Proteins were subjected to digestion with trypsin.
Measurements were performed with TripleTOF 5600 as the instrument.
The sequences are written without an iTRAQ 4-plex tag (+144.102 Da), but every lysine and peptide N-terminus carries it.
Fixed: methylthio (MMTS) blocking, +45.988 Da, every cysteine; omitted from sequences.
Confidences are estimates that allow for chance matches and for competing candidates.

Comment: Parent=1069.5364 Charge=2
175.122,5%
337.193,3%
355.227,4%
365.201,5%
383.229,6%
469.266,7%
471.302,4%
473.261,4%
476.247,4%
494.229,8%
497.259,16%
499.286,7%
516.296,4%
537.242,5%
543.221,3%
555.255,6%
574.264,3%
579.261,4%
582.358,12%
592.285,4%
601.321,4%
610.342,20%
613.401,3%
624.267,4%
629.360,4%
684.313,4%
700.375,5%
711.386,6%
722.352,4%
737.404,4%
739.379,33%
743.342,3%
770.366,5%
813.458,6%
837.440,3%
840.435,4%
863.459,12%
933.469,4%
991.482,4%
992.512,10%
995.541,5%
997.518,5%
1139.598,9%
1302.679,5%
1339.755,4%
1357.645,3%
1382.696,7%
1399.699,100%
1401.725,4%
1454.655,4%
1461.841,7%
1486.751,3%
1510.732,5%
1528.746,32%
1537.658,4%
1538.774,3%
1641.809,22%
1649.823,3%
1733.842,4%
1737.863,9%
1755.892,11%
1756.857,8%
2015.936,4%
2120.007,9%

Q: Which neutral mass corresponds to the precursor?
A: Subtract 1.00728 from the m/z and multiply the result by 2: 2137.058 Da.

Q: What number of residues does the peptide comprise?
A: Length: 16 residues.

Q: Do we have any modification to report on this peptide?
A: No reportable modification.

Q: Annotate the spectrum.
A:
y1: 175.122
a2: 355.227
b2-H2O: 365.201
a3: 469.266
b3: 497.259
y4: 516.296
b4: 610.342
int PYFES: 624.267
a5: 711.386
b5-NH3: 722.352
b5: 739.379
y7: 863.459
y8: 992.512
y9: 1139.598
y11-NH3: 1382.696
y11: 1399.699
y12-H2O: 1510.732
y12: 1528.746
y13: 1641.809
y14-H2O: 1737.863
y14: 1755.892

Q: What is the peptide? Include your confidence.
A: THNLEPYFESFINNLR
Match confidence: 99%
Also possible: -

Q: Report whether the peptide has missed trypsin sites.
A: None present.

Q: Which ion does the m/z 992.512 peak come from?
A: Ion: y8. m/z: 992.512. Corresponds to the last 8 residues (ESFINNLR), charge 1+.

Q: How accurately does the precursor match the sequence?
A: m/z (calc) = 1069.5430; error = -6.2 ppm.